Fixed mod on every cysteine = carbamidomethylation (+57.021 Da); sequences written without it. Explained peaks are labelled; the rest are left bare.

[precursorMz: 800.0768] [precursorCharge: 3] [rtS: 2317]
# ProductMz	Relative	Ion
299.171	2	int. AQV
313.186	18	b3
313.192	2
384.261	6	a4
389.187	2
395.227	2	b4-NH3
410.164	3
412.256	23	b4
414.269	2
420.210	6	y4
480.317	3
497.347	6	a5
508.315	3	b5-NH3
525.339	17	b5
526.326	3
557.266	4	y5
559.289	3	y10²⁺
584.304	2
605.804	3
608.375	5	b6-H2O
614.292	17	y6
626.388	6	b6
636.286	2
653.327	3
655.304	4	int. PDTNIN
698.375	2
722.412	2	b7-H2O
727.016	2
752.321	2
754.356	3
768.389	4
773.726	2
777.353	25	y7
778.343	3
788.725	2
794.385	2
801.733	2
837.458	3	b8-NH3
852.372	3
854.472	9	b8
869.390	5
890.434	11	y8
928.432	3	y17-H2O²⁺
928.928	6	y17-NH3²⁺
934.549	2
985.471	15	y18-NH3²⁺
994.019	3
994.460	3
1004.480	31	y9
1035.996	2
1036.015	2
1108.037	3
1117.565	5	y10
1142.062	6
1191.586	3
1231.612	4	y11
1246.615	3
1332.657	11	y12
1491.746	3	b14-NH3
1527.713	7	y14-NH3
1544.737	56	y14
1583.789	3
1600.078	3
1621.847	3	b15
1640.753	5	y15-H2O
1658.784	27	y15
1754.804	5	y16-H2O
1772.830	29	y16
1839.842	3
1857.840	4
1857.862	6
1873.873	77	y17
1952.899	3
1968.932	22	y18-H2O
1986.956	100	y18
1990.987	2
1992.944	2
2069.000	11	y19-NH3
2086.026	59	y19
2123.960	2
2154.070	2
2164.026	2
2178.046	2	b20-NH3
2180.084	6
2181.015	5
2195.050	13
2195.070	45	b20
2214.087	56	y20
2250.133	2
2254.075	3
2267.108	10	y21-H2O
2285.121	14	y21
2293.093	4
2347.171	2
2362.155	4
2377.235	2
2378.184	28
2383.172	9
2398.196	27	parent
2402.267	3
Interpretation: LAQVLTNNPDTNINIYGHTDGK, 99%
Elemental formula: C103H164N30O36
Precursor mass error: +6.7 ppm
Bonds covered: 18 of 21
Protein match: Glycine zipper 2TM domain-containing protein (D1631_14620, A0A3M7LBG9)
Precursor neutral mass: 2397.209 Da
Residues the ladder does not order: P9-D10, T19-D20, G21-K22

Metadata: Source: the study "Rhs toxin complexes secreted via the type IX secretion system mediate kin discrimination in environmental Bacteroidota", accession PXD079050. This sample is of Chryseobacterium nematophagum origin. Protease used: trypsin. Instrument for these spectra: timsTOF HT.